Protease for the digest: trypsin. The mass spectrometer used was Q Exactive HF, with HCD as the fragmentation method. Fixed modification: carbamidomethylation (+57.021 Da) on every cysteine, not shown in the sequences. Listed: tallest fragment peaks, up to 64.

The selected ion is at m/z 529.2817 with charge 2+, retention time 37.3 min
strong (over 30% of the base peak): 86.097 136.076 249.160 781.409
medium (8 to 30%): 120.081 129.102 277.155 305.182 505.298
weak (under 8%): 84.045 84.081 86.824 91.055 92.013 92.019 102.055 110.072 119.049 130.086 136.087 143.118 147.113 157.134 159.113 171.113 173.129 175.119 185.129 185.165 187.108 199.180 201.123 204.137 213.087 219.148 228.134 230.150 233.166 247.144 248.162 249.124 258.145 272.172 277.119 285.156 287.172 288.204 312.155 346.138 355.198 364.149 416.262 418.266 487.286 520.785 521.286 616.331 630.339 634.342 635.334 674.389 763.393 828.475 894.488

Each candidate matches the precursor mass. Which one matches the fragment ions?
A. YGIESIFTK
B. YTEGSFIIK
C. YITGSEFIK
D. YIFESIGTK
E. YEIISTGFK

Candidate D. How many b and y ions does each candidate match? 3 for A, 2 for B, 4 for C, 9 for D and 2 for E.

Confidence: 99%
Peak labels: 147.11 is y1, 248.16 is y2, 305.18 is y3, 418.27 is y4, 505.30 is y5, 634.34 is y6, 781.41 is y7, 894.49 is y8, 277.16 is b2, 129.10 is y1-H2O, 130.09 is y1-NH3, 230.15 is y2-H2O, 287.17 is y3-H2O, 201.12 is y4-NH3(2+), 487.29 is y5-H2O, 616.33 is y6-H2O, 763.39 is y7-H2O, 249.16 is a2, 143.12 is internal IG-CO, 171.11 is internal IG, 249.12 is internal FE-CO, 258.15 is internal SIG, 277.12 is internal FE, 346.14 is internal FES-H2O, 364.15 is internal FES, 84.05 is immonium E-H2O, 84.08 is immonium K-NH3, 86.10 is immonium L/I, 102.06 is immonium E, 120.08 is immonium F, 136.08 is immonium Y